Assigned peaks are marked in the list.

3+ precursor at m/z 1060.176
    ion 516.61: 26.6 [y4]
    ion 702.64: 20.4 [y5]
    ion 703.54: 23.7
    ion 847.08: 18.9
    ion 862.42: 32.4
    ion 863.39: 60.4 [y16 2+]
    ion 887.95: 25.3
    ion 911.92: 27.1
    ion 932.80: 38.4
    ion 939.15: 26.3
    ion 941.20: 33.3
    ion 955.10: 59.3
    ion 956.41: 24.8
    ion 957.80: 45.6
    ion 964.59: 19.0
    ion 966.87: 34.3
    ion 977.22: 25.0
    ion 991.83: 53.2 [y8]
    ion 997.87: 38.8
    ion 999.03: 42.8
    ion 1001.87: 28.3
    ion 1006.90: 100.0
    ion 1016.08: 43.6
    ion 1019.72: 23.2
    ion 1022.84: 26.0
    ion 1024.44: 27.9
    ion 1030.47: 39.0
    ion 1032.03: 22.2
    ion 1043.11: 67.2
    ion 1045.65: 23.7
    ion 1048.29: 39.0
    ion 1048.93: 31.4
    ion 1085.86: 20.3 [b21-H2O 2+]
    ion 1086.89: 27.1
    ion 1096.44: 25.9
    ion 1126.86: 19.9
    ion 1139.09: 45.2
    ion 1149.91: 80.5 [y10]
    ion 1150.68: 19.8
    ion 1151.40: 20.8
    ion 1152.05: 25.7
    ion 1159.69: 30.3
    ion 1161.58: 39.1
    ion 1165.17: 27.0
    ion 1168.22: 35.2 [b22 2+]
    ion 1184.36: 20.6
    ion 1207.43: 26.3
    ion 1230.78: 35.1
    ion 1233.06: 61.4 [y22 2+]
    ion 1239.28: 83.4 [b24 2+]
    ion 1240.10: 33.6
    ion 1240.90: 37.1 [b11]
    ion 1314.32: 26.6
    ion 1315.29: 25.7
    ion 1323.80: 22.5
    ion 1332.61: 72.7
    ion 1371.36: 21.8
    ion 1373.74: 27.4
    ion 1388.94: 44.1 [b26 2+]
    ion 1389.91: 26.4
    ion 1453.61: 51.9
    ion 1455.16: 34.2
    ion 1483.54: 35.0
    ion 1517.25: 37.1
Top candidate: SQGLEAEFHQLDVSSSQSVSAM[+15.9949]AAWLQQK
Probability correct: 90%
Lower-ranked matches: nothing close
Matched intensity: 23%
Bonds covered: 9 of 28
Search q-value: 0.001

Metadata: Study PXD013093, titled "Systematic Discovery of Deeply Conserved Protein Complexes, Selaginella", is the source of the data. The sample was sourced from Selaginella moellendorffii. Peptides were generated by digestion with trypsin. Instrument = Orbitrap Fusion Lumos. Fragment masses are of low resolution, good to about 0.5 m/z.